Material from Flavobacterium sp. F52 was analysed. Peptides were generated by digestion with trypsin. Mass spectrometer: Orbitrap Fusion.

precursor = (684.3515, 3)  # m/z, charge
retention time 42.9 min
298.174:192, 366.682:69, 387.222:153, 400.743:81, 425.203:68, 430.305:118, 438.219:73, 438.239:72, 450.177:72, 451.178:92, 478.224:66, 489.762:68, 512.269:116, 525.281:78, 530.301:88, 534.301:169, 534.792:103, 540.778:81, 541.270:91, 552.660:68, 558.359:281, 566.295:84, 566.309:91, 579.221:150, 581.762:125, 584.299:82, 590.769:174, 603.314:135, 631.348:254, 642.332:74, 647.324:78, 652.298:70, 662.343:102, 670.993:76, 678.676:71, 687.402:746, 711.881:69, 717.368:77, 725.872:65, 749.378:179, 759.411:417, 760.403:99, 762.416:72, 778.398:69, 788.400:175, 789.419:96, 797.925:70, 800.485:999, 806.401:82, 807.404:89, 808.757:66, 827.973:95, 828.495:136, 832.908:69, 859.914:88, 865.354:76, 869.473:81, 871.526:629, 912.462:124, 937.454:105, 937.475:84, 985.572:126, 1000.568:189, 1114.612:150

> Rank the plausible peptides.
* TTIASQFGMNEALEQLGIK (prob. 99%)

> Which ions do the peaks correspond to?
y4	430.305
y5	558.359
y6	687.402
y7	800.485
y7^2	400.743
y8	871.526
y9	1000.568
y10	1114.612
y14^2	789.419
y15^2	832.908
b4	387.222
b7	749.378
b8	806.401
b9	937.454
y16-17^2	859.914
b3-18	298.174
b6-18	584.299
b8-18	788.400
precursor-17^3	678.676
int. FGMN	450.177
Probably mixed in: ALQDKEPLTALLQTLQNR, 3+, precursor 684.72. Ions: y4 530.301, y5 631.348, y6 759.411, y8 985.572